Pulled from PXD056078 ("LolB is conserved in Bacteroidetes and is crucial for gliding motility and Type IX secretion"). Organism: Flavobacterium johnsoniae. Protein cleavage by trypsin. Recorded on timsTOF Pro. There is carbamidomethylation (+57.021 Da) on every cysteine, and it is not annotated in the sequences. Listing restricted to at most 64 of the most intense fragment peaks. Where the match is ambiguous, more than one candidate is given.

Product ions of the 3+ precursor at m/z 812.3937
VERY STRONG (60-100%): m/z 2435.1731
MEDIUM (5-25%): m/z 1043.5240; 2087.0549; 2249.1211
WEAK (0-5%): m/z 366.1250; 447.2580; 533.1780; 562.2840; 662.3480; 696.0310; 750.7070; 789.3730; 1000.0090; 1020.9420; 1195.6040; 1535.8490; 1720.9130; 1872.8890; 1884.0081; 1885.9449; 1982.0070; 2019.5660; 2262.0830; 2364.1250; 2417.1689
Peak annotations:
ion	m/z
y4	447.2580
y5 +D	562.2840
y10	1195.6040
y11(2+) +K	662.3480
y13 +VI	1535.8490
y15 +NA	1720.9130
y16 +Y	1884.0081
y17(2+) +D	1000.0090
y18(2+) +S	1043.5240
y19 +Y	2249.1211
y20 +D	2364.1250
y17-17	1982.0070
p	2435.1731
Candidate peptides:
* ADYSDYNAVIKKYNIDDSNVK (confident, 99%)
Theoretical neutral mass: 2434.1652 Da
Mass error: -2.4 ppm
Share of listed intensity explained: 86%
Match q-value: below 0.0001
From protein: Hypothetical lipoprotein (Fjoh_2342, A5FHF7)
Residues: 149-169
Taxon: Flavobacterium johnsoniae
Observed mass: 2434.159 Da
Order not shown by the fragments: N7-A8, V9-I10, K12-D16, S18-K21